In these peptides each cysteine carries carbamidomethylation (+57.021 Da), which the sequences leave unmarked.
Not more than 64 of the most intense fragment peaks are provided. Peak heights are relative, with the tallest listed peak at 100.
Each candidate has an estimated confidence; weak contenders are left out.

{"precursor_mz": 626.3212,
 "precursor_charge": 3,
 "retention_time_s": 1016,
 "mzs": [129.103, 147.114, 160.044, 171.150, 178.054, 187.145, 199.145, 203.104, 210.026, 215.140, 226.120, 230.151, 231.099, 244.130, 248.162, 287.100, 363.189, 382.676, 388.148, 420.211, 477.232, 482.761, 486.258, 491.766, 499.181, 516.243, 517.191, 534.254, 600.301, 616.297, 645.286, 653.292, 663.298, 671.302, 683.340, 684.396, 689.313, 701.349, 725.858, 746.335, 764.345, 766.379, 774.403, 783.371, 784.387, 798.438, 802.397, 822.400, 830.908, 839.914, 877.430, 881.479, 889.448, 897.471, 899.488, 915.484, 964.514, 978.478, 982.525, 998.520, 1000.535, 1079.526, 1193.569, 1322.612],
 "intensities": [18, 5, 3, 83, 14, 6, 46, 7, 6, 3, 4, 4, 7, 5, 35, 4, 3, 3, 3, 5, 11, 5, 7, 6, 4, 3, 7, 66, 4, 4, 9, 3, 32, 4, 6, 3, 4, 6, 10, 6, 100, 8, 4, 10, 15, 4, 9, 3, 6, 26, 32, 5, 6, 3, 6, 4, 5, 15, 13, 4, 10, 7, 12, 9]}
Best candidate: VVIDKENTTITEGGGDTK (prob. 0.99)
Formula: C78H133N21O32
Monoisotopic mass: 1875.9426 Da
Precursor error: -0.4 ppm
Share of listed intensity explained: 83%
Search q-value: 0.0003
From protein: Chaperonin GroEL (groEL, Q1PZK4)
Protein positions: 323-340
Species: Kuenenia stuttgartiensis
Measured neutral mass: 1875.942 Da
Order taken from the database: none
Ion assignments: 129.103 y1-H2O | 147.114 y1 | 171.150 a2 | 187.145 internal-TI-CO | 199.145 b2 | 203.104 internal-TT | 215.140 internal-TI | 230.151 y2-H2O | 231.099 internal-TE | 244.130 internal-DK | 248.162 y2 | 287.100 internal-GGGD | 363.189 y3 | 382.676 y8++ | 420.211 y4 | 477.232 y5 | 486.258 internal-IDKE | 491.766 b9-H2O++ | 516.243 y6-H2O | 534.254 y6 | 645.286 y7-H2O | 653.292 y13-NH3++ | 663.298 y7 | 684.396 b6 | 725.858 y14++ | 746.335 y8-H2O | 764.345 y8 | 783.371 y15++ | 798.438 b7 | 830.908 y16-H2O++ | 839.914 y16++ | 877.430 y9 | 881.479 b8-H2O | 889.448 y17++ | 899.488 b8 | 978.478 y10 | 982.525 b9-H2O | 1000.535 b9 | 1079.526 y11 | 1193.569 y12 | 1322.612 y13

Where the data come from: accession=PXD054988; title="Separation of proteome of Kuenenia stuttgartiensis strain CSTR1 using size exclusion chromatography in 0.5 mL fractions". The sample is from Candidatus Kuenenia stuttgartensis. Recorded for this sample: run type: fraction series; strain: CSTR1; material: cell extract; extract: size exclusion fraction F3 (0.5 mL); fraction: F3. Digestion was done with trypsin. Acquired on Orbitrap Fusion with HCD.